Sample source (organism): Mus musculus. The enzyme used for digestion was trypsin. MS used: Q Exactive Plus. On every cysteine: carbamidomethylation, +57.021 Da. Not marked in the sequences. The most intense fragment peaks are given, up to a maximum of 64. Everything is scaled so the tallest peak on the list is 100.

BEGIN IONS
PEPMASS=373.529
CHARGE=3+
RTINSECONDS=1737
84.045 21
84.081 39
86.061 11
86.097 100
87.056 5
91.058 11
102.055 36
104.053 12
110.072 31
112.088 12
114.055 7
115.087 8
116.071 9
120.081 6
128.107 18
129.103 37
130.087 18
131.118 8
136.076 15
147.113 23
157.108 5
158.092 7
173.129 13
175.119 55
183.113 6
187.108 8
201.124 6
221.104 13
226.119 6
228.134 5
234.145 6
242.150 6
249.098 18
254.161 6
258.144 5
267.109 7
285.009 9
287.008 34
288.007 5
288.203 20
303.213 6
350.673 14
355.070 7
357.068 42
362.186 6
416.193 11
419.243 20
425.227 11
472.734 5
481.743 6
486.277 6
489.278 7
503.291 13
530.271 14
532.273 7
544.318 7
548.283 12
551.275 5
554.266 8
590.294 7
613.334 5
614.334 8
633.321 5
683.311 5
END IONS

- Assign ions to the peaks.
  {"y_1": 175.119, "y_2": 288.203, "y_3": 419.243, "y_4": 548.283, "y_7^2": 481.743, "b_2^2": 157.108, "b_5^2": 350.673, "b_6^2": 416.193, "b_7^2": 472.734, "y_1-NH3": 158.092, "y_4-H2O": 530.271, "b_3-NH3": 425.227, "b_4-NH3": 554.266, "b_5-NH3": 683.311, "immonium E-H2O": 84.045, "immonium L/I": 86.097, "immonium E": 102.055, "immonium M": 104.053, "immonium R-NH3": 112.088}

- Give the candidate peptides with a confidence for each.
  RREEEMIR
ID confidence: very high